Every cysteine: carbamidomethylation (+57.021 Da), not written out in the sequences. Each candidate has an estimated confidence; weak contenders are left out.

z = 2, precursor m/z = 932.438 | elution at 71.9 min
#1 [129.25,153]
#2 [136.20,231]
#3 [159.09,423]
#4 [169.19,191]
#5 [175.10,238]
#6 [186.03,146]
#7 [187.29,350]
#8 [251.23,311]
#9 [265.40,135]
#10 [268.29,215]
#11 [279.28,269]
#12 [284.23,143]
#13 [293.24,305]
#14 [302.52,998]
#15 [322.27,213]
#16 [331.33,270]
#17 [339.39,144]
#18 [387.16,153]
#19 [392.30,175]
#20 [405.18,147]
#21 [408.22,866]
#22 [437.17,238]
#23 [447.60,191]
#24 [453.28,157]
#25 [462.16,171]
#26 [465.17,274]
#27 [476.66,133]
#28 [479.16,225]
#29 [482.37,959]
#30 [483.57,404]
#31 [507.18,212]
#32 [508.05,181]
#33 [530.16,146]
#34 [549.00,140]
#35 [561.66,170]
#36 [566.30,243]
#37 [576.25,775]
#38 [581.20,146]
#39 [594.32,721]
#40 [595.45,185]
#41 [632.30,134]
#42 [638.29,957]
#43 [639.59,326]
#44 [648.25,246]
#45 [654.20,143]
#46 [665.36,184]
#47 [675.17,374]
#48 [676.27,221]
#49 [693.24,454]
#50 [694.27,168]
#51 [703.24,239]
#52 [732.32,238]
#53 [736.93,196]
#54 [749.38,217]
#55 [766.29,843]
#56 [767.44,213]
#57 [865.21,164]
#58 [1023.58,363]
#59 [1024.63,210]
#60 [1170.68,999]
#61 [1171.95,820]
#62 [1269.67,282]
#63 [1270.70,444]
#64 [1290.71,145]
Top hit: SVDYEVFGTVQGVCFR isolated at M+1 - 0.90
Chemical formula: C83H123N21O26S
Share of listed intensity explained: 50%
Cleavages seen: 10 of 15
Taxon: Mus musculus
Residues whose order the peaks leave open: S1-V2, D3-E5, G8-V10
Labelled peaks: y1 +R = 175.10; y2 +F = 322.27; y3 +C = 482.37; y4 +V = 581.20; y5 +G = 638.29; y6 +Q = 766.29; y9 +GTV = 1023.58; y10 +F = 1170.68; y11 +V = 1269.67; b2 +SV = 187.29; b5 +DYE = 594.32; b6 +V = 693.24; y6-NH3 = 749.38; b2-H2O = 169.19; b3-H2O = 284.23; b5-H2O = 576.25; a2 = 159.09; a4 = 437.17; a5 = 566.30; a6 = 665.36; b4 or y3-NH3 = 465.17; Y immonium = 136.20; b5 iso1 = 595.45; b6 iso1 = 694.27; y6 iso1 = 767.44; y9 iso1 = 1024.63

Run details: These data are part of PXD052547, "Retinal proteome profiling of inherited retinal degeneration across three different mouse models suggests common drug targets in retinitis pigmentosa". Species of origin: Mus musculus. The sample: material: retina; genotype: RhoP23H/WT heterozygous; health: retinitis pigmentosa model (autosomal dominant). Protease for the digest: trypsin. MS instrument: Orbitrap Fusion Lumos | fragmentation: HCD. Fragment masses are of low resolution, good to about 0.5 m/z.